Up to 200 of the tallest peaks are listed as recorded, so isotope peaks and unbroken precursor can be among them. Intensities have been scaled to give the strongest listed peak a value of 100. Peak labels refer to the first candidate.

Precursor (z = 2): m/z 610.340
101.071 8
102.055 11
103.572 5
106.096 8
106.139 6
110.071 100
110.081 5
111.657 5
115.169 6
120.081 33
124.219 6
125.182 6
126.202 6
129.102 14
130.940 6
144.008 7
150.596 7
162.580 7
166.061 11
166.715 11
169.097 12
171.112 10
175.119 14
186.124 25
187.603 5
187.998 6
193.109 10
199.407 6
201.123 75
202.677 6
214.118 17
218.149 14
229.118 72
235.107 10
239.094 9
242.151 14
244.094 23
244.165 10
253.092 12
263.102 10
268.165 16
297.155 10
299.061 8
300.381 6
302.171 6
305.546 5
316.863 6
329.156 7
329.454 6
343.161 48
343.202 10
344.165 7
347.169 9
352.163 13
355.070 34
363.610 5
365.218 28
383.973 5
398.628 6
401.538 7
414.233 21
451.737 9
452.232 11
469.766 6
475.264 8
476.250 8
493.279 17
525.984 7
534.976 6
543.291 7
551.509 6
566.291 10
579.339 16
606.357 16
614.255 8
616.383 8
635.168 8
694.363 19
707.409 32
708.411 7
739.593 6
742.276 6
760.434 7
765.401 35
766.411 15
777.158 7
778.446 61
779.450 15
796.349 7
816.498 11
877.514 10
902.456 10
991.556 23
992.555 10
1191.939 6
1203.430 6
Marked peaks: y2 at 218.15 | y3 at 365.22 | y4 at 493.28 | y5 at 606.36 | y6 at 707.41 | y7 at 778.45 | y8 at 877.51 | y9 at 991.56 | b2 at 229.12 | b3 at 343.16 | y1-H2O at 129.10 | y4-H2O at 475.26 | y4-NH3 at 476.25 | y7-H2O at 760.43 | a2 at 201.12 | internal QFA at 347.17 | internal ATLQ at 414.23 | immonium Q at 101.07 | immonium E at 102.06 | immonium F at 120.08 | b3 13C at 344.17 | y6 13C at 708.41 | y7 13C at 779.45 | y9 13C at 992.56
Rank 1: VENVATLQFAK [0.99]
Calculated monoisotopic mass: 1218.6608 Da; Share of listed intensity explained: 41%; Cleavages seen: 8 of 10; Protein's organism: Homo sapiens; Measured neutral mass: 1218.665 Da; Order not shown by the fragments: V1-E2, A10-K11

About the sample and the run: Species: Homo sapiens. Fragmentation: HCD.